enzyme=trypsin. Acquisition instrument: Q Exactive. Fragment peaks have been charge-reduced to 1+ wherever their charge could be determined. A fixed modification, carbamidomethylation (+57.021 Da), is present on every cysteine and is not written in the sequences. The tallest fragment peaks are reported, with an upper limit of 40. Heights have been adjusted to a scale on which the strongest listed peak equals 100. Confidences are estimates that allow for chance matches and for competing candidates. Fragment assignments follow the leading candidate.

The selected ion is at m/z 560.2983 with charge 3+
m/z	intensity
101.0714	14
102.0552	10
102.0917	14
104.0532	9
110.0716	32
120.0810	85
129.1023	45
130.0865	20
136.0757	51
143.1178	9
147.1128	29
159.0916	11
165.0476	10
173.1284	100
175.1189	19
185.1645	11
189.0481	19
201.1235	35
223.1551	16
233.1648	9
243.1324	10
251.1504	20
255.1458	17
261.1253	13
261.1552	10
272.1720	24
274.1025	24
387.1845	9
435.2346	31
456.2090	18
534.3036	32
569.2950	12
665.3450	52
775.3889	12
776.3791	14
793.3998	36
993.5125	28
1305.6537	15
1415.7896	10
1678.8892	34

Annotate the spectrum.
y1 175.1189 | y2 272.1720 | y3 435.2346 | y4 534.3036 | y5 665.3450 | y6 793.3998 | y8 993.5125 | b2 201.1235 | y2-NH3 255.1458 | y6-NH3 776.3791 | b5-H2O 456.2090 | b6-H2O 569.2950 | a2 173.1284 | precursor 1678.8892 | internal YP 261.1253 | internal SDA 274.1025 | internal LSDA 387.1845 | imm. Q 101.0714 | imm. M 104.0532 | imm. Y 136.0757

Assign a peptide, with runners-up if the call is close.
SLSDALVSLQMVYPR (confidence 0.99)

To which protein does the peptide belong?
Nck-associated protein 1 (nckap1, B0S6R1), residues 202 to 216.

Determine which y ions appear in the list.
y1, y2, y3, y4, y5, y6 and y8.